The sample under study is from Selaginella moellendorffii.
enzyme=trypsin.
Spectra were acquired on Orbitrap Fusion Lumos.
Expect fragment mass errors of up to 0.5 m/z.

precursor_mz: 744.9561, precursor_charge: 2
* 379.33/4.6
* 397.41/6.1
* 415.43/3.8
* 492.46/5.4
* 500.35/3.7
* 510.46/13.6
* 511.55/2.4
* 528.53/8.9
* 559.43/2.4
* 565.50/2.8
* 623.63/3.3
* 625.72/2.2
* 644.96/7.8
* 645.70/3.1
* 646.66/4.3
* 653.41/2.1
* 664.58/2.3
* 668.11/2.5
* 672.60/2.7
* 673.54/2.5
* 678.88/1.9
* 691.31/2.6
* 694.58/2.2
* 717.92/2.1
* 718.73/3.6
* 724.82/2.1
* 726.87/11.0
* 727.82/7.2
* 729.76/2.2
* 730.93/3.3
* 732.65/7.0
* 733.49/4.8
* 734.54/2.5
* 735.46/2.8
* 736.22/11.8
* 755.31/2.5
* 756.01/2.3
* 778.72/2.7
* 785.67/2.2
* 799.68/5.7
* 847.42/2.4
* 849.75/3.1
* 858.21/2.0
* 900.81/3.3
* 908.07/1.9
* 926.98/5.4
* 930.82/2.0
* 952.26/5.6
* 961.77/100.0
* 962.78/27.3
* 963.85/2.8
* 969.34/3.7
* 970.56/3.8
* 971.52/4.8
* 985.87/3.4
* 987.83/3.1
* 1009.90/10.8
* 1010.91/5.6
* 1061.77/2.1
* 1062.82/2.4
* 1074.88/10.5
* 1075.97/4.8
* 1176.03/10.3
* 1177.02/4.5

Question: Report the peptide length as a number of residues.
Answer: 14 residues in total.

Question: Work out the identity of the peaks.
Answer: {"b4-18": 397.41, "b4": 415.43, "b5-18": 510.46, "b5-18 13C": 511.55, "b5": 528.53, "y5": 565.50, "y6-18": 646.66, "y6": 664.58, "b7-18": 694.58, "p-18^2": 736.22, "y9": 961.77, "y9 13C": 962.78, "y10": 1074.88, "y10 13C": 1075.97, "y11": 1176.03, "y11 13C": 1177.02}

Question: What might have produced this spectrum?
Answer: {"LSLTLPSLVFSALK": "high, 99%"}

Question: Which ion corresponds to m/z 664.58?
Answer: You are looking at y6 at m/z 664.58, which corresponds to the last 6 residues (VFSALK), charge 1+.